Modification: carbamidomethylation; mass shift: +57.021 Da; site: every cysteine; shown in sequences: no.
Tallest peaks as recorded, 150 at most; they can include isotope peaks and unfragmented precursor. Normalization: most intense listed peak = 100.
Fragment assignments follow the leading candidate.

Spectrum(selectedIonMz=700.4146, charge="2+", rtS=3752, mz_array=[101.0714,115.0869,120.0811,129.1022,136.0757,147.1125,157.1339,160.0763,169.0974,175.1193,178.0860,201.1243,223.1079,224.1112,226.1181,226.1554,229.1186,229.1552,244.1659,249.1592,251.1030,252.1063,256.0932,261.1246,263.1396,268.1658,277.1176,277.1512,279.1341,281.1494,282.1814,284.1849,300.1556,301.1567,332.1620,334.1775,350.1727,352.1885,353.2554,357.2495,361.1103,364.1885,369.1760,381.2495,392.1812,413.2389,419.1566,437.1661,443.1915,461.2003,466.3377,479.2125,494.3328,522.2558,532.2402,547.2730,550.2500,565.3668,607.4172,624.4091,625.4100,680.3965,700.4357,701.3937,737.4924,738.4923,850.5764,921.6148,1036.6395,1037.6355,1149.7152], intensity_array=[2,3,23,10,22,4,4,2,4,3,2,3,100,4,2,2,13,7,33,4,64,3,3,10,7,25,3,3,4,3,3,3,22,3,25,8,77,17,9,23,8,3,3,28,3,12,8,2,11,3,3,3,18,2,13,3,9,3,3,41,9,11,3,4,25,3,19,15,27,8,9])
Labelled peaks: a2 223.1079; b2 251.1030; y6 624.4091; y2 244.1659; internal LPAV 381.2495; y10 1036.6395; y7 737.4924; internal PAV 268.1658; y3 357.2495; Imm-Y 136.0757; internal IDA 300.1556; y8 850.5764; y9 921.6148; internal ID 229.1186; b5-H2O 532.2402; internal IDAI 413.2389; y1-H2O 129.1022; y6 13C 625.4100; b5 550.2500; y11 1149.7152; y10 13C 1037.6355; internal PA 169.0974; y1 147.1125; a2 13C 224.1112; b4 479.2125; b3 364.1885; internal IDA 13C 301.1567; b4-H2O 461.2003; internal YID 392.1812; b2 13C 252.1063; y7 13C 738.4923; internal ID-CO 201.1243; internal LPA 282.1814; a5 522.2558; y2-H2O 226.1554
Plausible peptides:
1) SYIDAILPAVLPK (confident, 99%)
Matched intensity: 65%
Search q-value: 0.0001
Residues the ladder does not order: S1-Y2, P8-V10

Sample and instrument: In terms of species, the sample is from Myxococcus xanthus DK 1622. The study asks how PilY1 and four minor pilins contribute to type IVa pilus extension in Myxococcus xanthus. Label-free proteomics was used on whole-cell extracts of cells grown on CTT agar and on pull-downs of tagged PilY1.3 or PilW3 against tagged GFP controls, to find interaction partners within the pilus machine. Cells lysed in 2% SLS at 95 °C, reduced (TCEP), alkylated (iodoacetamide), acetone precipitated, trypsin digested, C18 desalted; nanoLC C18 120 min gradient on Q Exactive Plus, data-dependent MS/MS, label-free quantification (iBAQ). The sample: strain: DK1622 derivative. The digesting enzyme was trypsin.